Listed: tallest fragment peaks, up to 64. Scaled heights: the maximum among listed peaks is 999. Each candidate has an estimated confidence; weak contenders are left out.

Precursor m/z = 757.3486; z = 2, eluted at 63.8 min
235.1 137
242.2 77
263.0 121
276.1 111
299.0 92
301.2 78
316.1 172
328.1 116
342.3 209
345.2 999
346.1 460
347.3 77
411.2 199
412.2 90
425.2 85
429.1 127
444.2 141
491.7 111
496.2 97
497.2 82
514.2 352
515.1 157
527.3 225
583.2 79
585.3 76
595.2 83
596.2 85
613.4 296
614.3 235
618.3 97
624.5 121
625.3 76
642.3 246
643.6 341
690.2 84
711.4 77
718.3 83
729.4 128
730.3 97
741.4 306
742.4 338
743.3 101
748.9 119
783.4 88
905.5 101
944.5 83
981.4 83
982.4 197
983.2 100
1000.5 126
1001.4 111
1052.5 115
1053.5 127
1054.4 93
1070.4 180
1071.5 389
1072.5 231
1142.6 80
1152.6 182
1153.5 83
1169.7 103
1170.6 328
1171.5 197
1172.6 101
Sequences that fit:
1. NDDVAFNKQATGFS: 55%
Neutral mass: 1512.683 Da
What each peak is: 235.1 y2-H2O, 328.1 b3-NH3, 345.2 b3, 411.2 y4, 444.2 b4, 585.3 y11^2+, 981.4 y9-H2O, 982.4 y9-NH3, 1052.5 y10-H2O, 1053.5 y10-NH3, 1054.4 y10-NH3 13C, 1070.4 y10, 1152.6 y11-NH3, 1153.5 y11-NH3 13C, 1169.7 y11

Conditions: Origin (species): Arabidopsis thaliana. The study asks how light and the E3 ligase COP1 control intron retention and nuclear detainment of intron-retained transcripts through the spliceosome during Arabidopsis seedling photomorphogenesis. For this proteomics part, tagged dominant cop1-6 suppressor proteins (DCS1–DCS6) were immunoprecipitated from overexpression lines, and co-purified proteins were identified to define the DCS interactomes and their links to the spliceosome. Conditions of this sample: genotype: DCS5 overexpression (YFP tag); treatment: immunoprecipitation bait DCS5 (YFP tag). Protein cleavage by trypsin. Acquisition details: instrument Orbitrap Fusion, fragmentation HCD. MS2 resolution: low (0.5 m/z tolerance).